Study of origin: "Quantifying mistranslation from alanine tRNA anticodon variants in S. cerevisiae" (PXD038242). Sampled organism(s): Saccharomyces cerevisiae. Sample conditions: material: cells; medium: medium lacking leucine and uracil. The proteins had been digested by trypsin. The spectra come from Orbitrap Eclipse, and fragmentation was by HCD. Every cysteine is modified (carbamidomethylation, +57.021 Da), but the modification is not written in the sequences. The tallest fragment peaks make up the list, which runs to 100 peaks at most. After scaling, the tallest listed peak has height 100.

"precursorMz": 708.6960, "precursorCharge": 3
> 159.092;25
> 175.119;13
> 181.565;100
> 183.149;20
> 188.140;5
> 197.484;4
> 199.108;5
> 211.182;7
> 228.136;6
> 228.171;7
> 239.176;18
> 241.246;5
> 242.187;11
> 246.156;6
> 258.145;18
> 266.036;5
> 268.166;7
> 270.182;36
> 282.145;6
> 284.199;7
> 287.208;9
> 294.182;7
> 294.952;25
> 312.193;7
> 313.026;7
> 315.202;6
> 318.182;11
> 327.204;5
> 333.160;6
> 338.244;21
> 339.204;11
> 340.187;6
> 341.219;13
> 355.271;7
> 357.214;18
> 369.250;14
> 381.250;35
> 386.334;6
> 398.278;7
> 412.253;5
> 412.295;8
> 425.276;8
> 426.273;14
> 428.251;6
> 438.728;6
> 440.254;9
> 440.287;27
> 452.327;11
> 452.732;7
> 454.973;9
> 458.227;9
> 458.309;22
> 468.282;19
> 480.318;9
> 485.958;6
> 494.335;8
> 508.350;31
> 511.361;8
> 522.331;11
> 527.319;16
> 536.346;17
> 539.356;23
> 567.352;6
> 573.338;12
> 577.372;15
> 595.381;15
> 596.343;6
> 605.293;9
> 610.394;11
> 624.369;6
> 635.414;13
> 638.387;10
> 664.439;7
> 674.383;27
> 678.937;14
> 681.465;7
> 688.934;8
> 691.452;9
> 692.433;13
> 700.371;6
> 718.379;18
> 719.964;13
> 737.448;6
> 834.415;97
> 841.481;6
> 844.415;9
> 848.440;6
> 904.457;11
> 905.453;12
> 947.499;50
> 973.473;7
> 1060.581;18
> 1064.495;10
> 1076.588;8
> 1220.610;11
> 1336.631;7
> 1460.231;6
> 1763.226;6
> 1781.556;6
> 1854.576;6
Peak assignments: 159.092 is immonium W; 175.119 is y1; 246.156 is y2; 284.199 is VLA internal; 318.182 is b2; 452.732 is b7 2+; 458.227 is K(ac)TGE internal; 458.309 is y4; 573.338 is y5; 605.293 is b5; 674.383 is y6; 700.371 is b6-H2O; 718.379 is b6; 834.415 is y7; 844.415 is y14-H2O 2+; 904.457 is b7; 905.453 is b7 M+1; 947.499 is y8; 1060.581 is y9; 1064.495 is b8; 1220.610 is y10
Suggested sequence: FK(ac)TGELWCLICTDVLAR
Assignment confidence: high
Other contenders: (ac)-FKTGELWCLICTDVLAR (very low)
Too few site-determining ions to place the modification firmly.
Calculated monoisotopic mass: 2123.0544 Da | Matched intensity: 29% | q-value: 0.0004 | Protein's organism: Saccharomyces cerevisiae